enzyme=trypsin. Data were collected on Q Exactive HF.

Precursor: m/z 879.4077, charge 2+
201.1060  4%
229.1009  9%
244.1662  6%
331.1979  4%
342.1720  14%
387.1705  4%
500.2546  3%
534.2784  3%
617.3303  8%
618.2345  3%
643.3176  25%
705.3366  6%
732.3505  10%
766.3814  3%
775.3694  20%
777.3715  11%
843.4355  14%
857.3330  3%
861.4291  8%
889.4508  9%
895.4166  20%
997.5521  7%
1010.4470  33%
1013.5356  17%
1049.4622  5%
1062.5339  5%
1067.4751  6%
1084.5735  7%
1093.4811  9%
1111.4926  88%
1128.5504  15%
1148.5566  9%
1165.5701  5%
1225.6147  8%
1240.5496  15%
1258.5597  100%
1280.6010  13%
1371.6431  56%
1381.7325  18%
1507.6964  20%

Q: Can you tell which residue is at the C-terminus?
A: Lysine, K.

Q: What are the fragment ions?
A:
- 201.1060: int PM-CO
- 229.1009: int PM
- 244.1662: y2
- 331.1979: y3
- 387.1705: b4
- 500.2546: b5
- 617.3303: y6
- 732.3505: y7
- 895.4166: y8
- 1010.4470: y9
- 1093.4811: y10-H2O
- 1111.4926: y10
- 1240.5496: y11-H2O
- 1258.5597: y11
- 1371.6431: y12

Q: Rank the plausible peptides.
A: ASPMLFTDYDNTASPK
Certainty: 99%